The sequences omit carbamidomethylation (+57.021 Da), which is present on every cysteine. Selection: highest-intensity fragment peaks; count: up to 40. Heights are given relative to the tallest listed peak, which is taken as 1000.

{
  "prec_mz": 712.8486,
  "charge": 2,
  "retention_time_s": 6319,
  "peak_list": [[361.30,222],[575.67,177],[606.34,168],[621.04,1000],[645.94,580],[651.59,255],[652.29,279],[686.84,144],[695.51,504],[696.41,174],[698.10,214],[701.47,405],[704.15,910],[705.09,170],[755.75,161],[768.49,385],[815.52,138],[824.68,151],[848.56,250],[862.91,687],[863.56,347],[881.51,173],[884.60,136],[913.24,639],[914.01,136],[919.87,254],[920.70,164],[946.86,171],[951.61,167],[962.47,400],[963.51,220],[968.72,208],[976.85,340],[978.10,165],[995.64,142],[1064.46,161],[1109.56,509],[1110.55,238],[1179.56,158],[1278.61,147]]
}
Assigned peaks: 361.30 y3, 621.04 y10^2, 704.15 precursor-18^2, 848.56 y7, 962.47 y8, 963.51 y8 isotope, 1064.46 b9, 1109.56 y9, 1110.55 y9 isotope, 1179.56 b10, 1278.61 b11
Candidate sequences:
1. ALMFNDCIVDVK (almost certain, 99%)
Mods: only the fixed ones
Elemental formula: C62H101N15O19S2
Matched intensity: 36%
Backbone bonds with an ion: 7 of 11
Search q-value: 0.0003
Observed mass: 1423.683 Da

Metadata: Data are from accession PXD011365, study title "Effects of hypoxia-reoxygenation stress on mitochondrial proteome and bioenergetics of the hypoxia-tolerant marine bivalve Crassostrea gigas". This one is from Magallana gigas. The sample: material: gill mitochondria; extract: phosphoprotein-enriched mitochondrial proteins. The protease here was trypsin. Fragmented using CID. Fragment masses are of low resolution, good to about 0.5 m/z.